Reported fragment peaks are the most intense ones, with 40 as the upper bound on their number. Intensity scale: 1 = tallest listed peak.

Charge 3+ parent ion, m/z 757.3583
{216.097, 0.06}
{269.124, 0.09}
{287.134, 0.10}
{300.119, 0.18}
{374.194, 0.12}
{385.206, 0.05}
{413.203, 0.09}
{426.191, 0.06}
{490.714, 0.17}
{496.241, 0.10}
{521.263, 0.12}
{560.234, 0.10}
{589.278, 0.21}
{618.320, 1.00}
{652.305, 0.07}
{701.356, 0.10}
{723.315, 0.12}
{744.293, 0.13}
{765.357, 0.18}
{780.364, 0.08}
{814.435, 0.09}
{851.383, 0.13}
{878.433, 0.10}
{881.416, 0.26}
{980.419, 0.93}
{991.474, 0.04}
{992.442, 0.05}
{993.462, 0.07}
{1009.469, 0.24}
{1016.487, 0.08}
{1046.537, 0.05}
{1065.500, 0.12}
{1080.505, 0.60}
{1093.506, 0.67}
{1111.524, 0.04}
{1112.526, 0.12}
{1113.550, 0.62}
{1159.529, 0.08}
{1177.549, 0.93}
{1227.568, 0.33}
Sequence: VHHFSDQEIPSDLM(ox)PGTTSR (confidence 99%)
Modified residues: oxidation on M14; Theoretical neutral mass: 2269.0433 Da; Precursor mass error: +4.3 ppm; Bonds covered: 11 of 19; Taxon: Sordaria macrospora; Neutral mass: 2269.053 Da
Explained peaks: int PSD (300.119), b3 (374.194), int IPSD (413.203), b7²⁺ (426.191), b8²⁺ (490.714), b4 (521.263), int PSDLM(ox) (560.234), y11²⁺ (589.278), y6 (618.320), y7-CH4SO (701.356), b6 (723.315), y7 (765.357), y8-CH4SO (814.435), b7 (851.383), y8 (878.433), b8 (980.419), y9 (993.462), y10 (1080.505), b9 (1093.506), y11-CH4SO (1113.550), y11-H2O (1159.529), y11 (1177.549)

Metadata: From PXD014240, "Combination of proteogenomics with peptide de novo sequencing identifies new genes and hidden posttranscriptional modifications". Organism of origin: Sordaria macrospora. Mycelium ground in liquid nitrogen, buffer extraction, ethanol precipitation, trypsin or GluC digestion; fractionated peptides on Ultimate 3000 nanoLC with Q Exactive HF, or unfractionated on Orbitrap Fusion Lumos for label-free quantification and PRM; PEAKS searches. Conditions of this sample: strain: R19027 (wild type); genotype: wild type; genome: PRJNA391581; material: mycelium; time: 7 days; medium: BMM liquid medium; method: trypsin digestion, pH 8. Proteins were proteolysed with trypsin.